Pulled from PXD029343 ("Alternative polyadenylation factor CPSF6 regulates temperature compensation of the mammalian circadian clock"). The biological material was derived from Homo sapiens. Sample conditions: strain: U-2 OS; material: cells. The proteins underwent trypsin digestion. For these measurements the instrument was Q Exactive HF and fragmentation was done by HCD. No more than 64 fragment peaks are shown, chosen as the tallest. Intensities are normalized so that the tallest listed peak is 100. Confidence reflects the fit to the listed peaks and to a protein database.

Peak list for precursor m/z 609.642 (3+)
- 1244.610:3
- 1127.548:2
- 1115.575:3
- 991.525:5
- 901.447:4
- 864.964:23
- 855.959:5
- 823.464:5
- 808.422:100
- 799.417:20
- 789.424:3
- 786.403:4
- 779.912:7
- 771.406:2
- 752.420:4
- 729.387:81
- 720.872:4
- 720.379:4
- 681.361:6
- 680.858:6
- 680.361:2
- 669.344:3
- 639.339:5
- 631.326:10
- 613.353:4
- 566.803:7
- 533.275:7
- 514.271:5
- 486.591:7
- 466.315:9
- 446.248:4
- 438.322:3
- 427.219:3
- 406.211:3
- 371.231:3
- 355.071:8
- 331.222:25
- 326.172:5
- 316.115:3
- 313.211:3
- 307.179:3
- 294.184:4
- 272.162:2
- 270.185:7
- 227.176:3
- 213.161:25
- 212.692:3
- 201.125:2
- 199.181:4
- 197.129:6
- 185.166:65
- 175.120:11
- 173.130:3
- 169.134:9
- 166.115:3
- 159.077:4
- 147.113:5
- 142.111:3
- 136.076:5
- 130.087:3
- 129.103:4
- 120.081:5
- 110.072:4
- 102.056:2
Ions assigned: 147.113: y1 | 639.339: y5 | 752.420: y6 | 823.464: y7 | 466.315: b4 | 613.353: b5 | 307.179: b5^2 | 129.103: y1-18 | 130.087: y1-17 | 371.231: y3-18 | 175.120: b3-18^2 | 438.322: a4 | 102.056: imm(E) | 136.076: imm(Y)
Rank 1: RLPVM[+15.9949]M[+15.9949]DEALSYLEK 90%
PTMs: oxidation on M5 and oxidation on M6; Monoisotopic mass: 1825.8954 Da; Share of listed intensity explained: 11%; Cleavages seen: 6 of 14; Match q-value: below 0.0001; Source protein: Dolichyl-phosphate beta-glucosyltransferase (ALG5, Q9Y673); Location: 79-93; Taxon: Homo sapiens; Precursor neutral mass: 1825.904 Da; Residues whose order the peaks leave open: R1-V4, M6-E8, S11-E14